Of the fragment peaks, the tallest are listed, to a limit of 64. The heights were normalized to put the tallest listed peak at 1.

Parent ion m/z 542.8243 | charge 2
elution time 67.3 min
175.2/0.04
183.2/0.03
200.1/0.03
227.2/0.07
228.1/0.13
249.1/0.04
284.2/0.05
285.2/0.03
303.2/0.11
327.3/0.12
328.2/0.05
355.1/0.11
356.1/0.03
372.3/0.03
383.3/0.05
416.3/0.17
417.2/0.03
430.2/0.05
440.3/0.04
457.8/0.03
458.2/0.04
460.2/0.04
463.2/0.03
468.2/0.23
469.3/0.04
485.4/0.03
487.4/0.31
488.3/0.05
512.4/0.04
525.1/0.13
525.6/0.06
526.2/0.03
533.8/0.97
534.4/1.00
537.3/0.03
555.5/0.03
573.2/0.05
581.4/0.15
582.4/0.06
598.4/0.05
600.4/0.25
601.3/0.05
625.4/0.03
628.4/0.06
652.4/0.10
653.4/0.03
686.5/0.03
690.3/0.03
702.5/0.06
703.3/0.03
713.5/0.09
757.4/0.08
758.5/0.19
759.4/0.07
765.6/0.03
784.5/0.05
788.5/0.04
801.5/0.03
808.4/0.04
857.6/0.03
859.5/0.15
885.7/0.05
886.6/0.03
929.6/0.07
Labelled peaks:
mz,ion
175.2,y1
303.2,y2
416.3,y3
487.4,y4
600.4,y5
713.5,y6
784.5,y7
885.7,y8
200.1,b2
372.3,b4
485.4,b5
598.4,b6
183.2,b2-NH3
284.2,b3-NH3
355.1,b4-NH3
468.2,b5-NH3
581.4,b6-NH3
652.4,b7-NH3
533.8,precursor-H2O(2+)
356.1,b4-NH3+i
417.2,y3+i
488.3,y4+i
582.4,b6-NH3+i
601.3,y5+i
653.4,b7-NH3+i
886.6,y8+i
Best hit: QATALLALQR 99%
Elemental formula: C47H85N15O14; Cleavages seen: 8 of 9; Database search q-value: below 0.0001; From protein: J domain-containing protein (AB1Y20_014146, A0AB34ICV9); Organism: Prymnesium parvum; Precursor neutral mass: 1083.634 Da

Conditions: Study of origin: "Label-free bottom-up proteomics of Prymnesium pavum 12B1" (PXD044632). This sample is of Prymnesium parvum origin. Sample conditions: strain: 12B1; material: lyophilized cell pellet; extract: tryptic peptides (urea/SDS lysate). Proteins were cut into peptides with trypsin. Peptides were fragmented with CID and the spectra were recorded on Orbitrap Fusion. Fragment tolerance: 0.5 m/z.